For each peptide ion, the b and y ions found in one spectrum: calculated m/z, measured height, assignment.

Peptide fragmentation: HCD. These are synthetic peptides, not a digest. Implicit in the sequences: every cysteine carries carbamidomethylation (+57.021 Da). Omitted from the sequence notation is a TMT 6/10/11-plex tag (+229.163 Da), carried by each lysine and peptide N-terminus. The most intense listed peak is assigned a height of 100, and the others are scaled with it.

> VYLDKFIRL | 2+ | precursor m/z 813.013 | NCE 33
288.2030 8 y2+
329.2386 60 b1+
401.2871 6 y3+
453.3103 77 y5++
492.3019 23 b2+
510.8238 3 y6++
539.3391 4 b5++
548.3555 8 y4+
605.3860 10 b3+
612.8733 7 b6++
648.8975 9 y8++
669.4153 13 b7++
720.4130 100 b4+
747.4659 58 b8++
905.6134 90 y5+
1020.6403 14 y6+
1077.6709 5 b5+
1133.7244 11 y7+
1224.7393 4 b6+
1296.7877 40 y8+
1337.8234 4 b7+

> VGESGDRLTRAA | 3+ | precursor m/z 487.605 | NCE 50
161.0921 18 y2+
317.1932 23 y3+
329.2386 66 b1+
344.2166 19 y6++
386.2601 100 b2+
418.2408 51 y4+
465.7458 17 b7++
515.3027 67 b3+
531.3250 39 y5+
572.8116 8 b9++
602.3347 19 b4+
659.3562 6 b5+
774.3831 25 b6+
930.4843 13 b7+

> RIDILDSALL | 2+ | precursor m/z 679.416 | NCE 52
132.1019 12 y1+
245.1860 8 y2+
386.2713 42 b1+
420.7789 23 b5++
478.2923 92 b6++
499.3554 12 b2+
521.8083 4 b7++
614.3823 100 b3+
727.4664 15 b4+
840.5505 8 b5+
955.5774 35 b6+

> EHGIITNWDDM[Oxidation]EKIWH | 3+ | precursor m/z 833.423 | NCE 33
156.0768 100 y1+
277.1502 9 b3++
333.6923 14 b4++
342.1561 23 y2+
359.2128 16 b1+
390.2343 13 b5++
406.7527 3 y4++
440.7581 8 b6++
455.2401 5 y3+
496.2717 16 b2+
497.7796 11 b7++
544.7916 3 y6++
553.2932 25 b3+
590.8193 4 b8++
602.3051 4 y7++
648.3327 8 b9++
666.3773 36 b4+
705.8462 4 b10++
779.4613 22 b5+
941.5406 4 y5+
994.5519 14 b7+
1022.5142 8 b13++
1079.0562 11 b14++
1172.0958 4 b15++
1295.6582 5 b9+
1318.6299 4 y8+
1410.6851 4 b10+

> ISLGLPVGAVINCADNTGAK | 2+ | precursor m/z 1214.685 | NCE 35
343.2543 32 b1+
376.2757 27 y1+
430.2863 30 b2+
447.3128 9 y2+
504.3343 23 y3+
543.3704 24 b3+
600.3918 92 b4+
605.3820 13 y4+
713.4759 100 b5+
719.4249 45 y5+
810.5287 7 b6+
834.4518 13 y6+
858.4510 6 y15++
905.4890 10 y7+
909.5970 19 b7+
966.6185 9 b8+
1037.6556 16 b9+
1065.5197 16 y8+
1136.7241 15 b10+
1179.5625 26 y9+
1249.8081 9 b11+
1292.6466 23 y10+
1363.8511 4 b12+
1391.7151 11 y11+
1462.7522 5 y12+
1519.7736 17 y13+
1618.8420 2 y14+
1709.9458 6 b15+
1715.8948 37 y15+
1823.9886 1 b16+
1828.9789 2 y16+
1886.0004 4 y17+
1999.0844 1 y18+

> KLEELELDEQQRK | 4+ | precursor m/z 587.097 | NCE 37
294.2177 7 b1++
350.7597 7 b2++
376.2757 27 y1+
394.7506 23 y4++
415.2810 17 b3++
459.2719 100 y5++
479.8023 27 b4++
516.7854 4 y6++
536.3444 18 b5++
573.3275 14 y7++
600.8657 56 b6++
637.8488 9 y8++
657.4077 19 b7++
694.3907 11 y9++
714.9211 95 b8++
758.9120 13 y10++
779.4424 15 b9++
823.4333 10 y11++
843.4717 6 b10++
879.9754 11 y12++
1032.5636 2 y6+
1200.7240 2 b6+
1274.6902 3 y8+

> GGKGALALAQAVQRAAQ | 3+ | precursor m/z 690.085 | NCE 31
471.8105 33 b6++
507.3290 100 b7++
563.8711 100 b8++
599.3896 67 b9++
663.4189 67 b10++
698.9374 67 b11++

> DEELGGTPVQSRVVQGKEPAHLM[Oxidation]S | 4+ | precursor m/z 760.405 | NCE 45
253.0853 17 y2+
345.1971 43 b1+
366.1693 5 y3+
474.2397 42 b2+
503.2282 4 y4+
574.2654 1 y5+
603.2823 100 b3+
716.3664 28 b4+
747.0864 7 b17+++
749.8886 5 b12++
773.3879 22 b5+
775.0845 2 y20+++
790.1006 15 b18+++
799.4228 2 b13++
822.4515 14 b19+++
830.4093 34 b6+
846.1306 11 b20+++
848.9570 3 b14++
931.4570 21 b7+
941.4970 2 b16++
1006.0515 1 y16++
1127.5781 5 b9+
1255.6367 2 b10+

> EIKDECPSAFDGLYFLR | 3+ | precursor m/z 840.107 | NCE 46
175.1190 84 y1+
288.2030 14 y2+
359.2128 87 b1+
415.2810 8 b3++
435.2714 11 y3+
472.2969 33 b2+
472.7945 75 b4++
537.3158 31 b5++
598.3348 13 y4+
617.3311 32 b6++
665.8575 6 b7++
709.3735 22 b8++
711.4188 3 y5+
744.8921 13 b9++
768.4403 100 y6+
818.4263 2 b10++
829.5547 3 b3+
875.9398 11 b11++
883.4672 8 y7+
904.4505 6 b12++
944.5817 9 b4+
1030.5356 6 y8+
1073.6243 4 b5+
1101.5728 5 y9+
1188.6047 5 y10+
1233.6549 3 b6+
1285.6576 8 y11+
1445.6882 2 y12+
1574.7308 3 y13+

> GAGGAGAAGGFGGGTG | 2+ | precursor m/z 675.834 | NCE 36
177.0870 19 y2+
234.1084 4 y3+
287.1917 6 b1+
358.2288 11 b2+
415.2502 8 b3+
472.2717 15 b4+
495.2198 2 y6+
543.3088 25 b5+
552.2413 1 y7+
600.3303 62 b6+
671.3674 100 b7+
742.4045 58 b8+
799.4260 42 b9+
856.4474 99 b10+
1003.5159 19 b11+
1060.5374 14 b12+
1117.5588 8 b13+
1174.5802 3 b14+

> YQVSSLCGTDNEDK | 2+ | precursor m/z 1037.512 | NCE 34
376.2757 100 y1+
393.2336 44 b1+
491.3027 20 y2+
521.2921 65 b2+
620.3605 42 b3+
707.3926 22 b4+
734.3882 41 y4+
794.4246 19 b5+
849.4152 7 y5+
907.5087 13 b6+
950.4628 3 y6+
1007.4843 15 y7+
1067.5393 8 b7+
1124.5608 3 b8+
1167.5149 11 y8+
1225.6084 2 b9+
1280.5990 4 y9+
1340.6354 8 b10+
1367.6310 6 y10+
1454.6631 9 y11+
1553.7314 3 y12+
1698.7478 3 b13+